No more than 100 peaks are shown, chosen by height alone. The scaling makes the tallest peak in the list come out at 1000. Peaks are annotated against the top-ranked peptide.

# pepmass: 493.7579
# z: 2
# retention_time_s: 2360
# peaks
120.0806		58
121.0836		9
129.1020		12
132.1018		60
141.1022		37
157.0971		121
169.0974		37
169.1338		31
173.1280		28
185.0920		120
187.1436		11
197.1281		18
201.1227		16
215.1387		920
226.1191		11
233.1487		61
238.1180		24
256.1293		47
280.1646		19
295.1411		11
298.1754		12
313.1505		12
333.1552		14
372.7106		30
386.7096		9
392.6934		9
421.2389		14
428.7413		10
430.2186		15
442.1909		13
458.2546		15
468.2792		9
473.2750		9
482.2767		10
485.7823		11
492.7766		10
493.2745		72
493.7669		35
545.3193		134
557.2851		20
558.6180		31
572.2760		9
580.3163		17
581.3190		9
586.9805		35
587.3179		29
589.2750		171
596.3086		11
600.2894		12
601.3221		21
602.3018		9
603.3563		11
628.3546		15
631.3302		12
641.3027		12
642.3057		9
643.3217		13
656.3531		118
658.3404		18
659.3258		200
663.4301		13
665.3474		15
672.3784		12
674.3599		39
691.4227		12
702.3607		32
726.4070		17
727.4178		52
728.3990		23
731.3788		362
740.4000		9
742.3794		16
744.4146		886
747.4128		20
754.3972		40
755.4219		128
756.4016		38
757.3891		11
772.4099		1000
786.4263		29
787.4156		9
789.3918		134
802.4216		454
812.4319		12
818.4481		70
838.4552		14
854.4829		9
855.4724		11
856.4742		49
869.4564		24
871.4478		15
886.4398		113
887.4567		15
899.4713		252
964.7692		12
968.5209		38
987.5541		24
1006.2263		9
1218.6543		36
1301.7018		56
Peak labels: 132.1018 = y1; 545.3193 = y4; 674.3599 = y5; 731.3788 = y6; 802.4216 = y7; 899.4713 = y8; 185.0920 = b2; 256.1293 = b3; 313.1505 = b4; 442.1909 = b5; 392.6934 = b7^2; 656.3531 = y5-H2O; 238.1180 = b3-H2O; 295.1411 = b4-H2O; 157.0971 = a2; 226.1191 = int. PAG
Top hit: SPAGEWRAL
Assignment confidence: very high
Modified residues: none | Molecular formula: C44H67N13O13 | Error: +3.2 ppm | Share of listed intensity explained: 26% | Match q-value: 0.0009

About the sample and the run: Sample origin: Homo sapiens. Experimental condition: strain: C1R.B*07:02; material: B-lymphoblastoid cells; genotype: transfected with HLA-B*07:02; treatment: uninfected; extract: HLA class I peptides immunopurified with W6/32 antibody; fraction: pool 8. No protease was used to prepare these peptides. Instrument | Q Exactive.